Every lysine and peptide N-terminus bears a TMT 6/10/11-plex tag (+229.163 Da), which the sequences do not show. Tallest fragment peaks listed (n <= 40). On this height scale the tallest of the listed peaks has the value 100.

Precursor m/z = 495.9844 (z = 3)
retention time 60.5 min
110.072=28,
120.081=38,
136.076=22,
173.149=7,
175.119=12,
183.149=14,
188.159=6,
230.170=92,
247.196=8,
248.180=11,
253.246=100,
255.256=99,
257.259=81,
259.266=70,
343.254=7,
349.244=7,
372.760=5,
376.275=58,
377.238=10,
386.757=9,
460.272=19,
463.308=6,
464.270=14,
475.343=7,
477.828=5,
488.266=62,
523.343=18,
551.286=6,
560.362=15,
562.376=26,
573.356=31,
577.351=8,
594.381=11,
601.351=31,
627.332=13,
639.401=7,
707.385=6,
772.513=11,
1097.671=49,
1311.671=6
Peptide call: SGNLIPLSVK
Confidence: 99%
Calculated monoisotopic mass: 1484.9332 Da
Precursor error: -1.2 ppm
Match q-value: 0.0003
From protein: Protein groES (KIW84_073325, A0A9D4VQW3)
Position in protein: 52-61
Species: Pisum sativum
Measured neutral mass: 1484.931 Da
Order not shown by the fragments: S1-N3, P6-L7
Ion assignments:
230.170  cleaved tag
376.275  y1+
386.757  y5++
460.272  a3+
475.343  y2+
488.266  b3+
562.376  y3+
573.356  a4+
601.351  b4+
772.513  y5+

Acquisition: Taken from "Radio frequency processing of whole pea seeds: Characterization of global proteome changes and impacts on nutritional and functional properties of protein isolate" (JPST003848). Sample species: Lathyrus oleraceus subsp. oleraceus. Yellow pea seeds were treated with radio frequency processing and the protein isolate was analysed by TMT-labelled global proteomics. Runs are fractions of two TMT plexes; the mixed conditions are labelled within each run. The sample: material: seed protein isolate. Enzyme used for proteolysis: trypsin. The mass spectrometer used for acquisition was Q Exactive.